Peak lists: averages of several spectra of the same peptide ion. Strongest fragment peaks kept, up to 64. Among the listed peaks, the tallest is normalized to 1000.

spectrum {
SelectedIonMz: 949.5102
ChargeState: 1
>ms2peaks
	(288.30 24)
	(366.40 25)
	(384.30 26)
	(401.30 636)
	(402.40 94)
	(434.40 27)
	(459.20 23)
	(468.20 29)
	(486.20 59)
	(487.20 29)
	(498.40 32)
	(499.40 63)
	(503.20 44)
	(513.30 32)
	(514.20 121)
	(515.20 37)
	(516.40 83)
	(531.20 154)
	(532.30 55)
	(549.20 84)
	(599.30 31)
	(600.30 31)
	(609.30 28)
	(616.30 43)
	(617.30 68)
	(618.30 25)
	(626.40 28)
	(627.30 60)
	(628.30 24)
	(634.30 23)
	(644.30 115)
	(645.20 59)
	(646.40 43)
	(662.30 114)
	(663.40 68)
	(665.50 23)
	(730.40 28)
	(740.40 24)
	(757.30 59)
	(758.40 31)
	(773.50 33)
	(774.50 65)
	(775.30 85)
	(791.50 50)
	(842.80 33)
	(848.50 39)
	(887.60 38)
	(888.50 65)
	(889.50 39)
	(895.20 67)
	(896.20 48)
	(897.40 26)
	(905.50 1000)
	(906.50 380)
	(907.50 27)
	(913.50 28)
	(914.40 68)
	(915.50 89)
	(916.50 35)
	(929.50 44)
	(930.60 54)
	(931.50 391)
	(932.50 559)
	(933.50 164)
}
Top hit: TGQFDIIR (0.99)
Chemical formula: C42H68N12O13 | Monoisotopic mass: 948.5029 Da | Backbone bonds with an ion: 4 of 7 | Source protein: L-lactate permease (lldP, P33231) | Residues: 97-104 | Residues the ladder does not order: T1-F4
Annotated peaks: [(401.30, "y3"), (402.40, "y3 isotope"), (516.40, "y4"), (531.20, "b5-H2O"), (532.30, "b5-H2O isotope"), (549.20, "b5"), (644.30, "b6-H2O"), (645.20, "b6-H2O isotope"), (662.30, "b6"), (775.30, "b7"), (931.50, "parent-H2O"), (932.50, "parent-NH3")]

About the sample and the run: Sample: Escherichia coli. The experiment used CID for fragmentation. Low-resolution MS/MS; allow 0.5 m/z on fragment masses.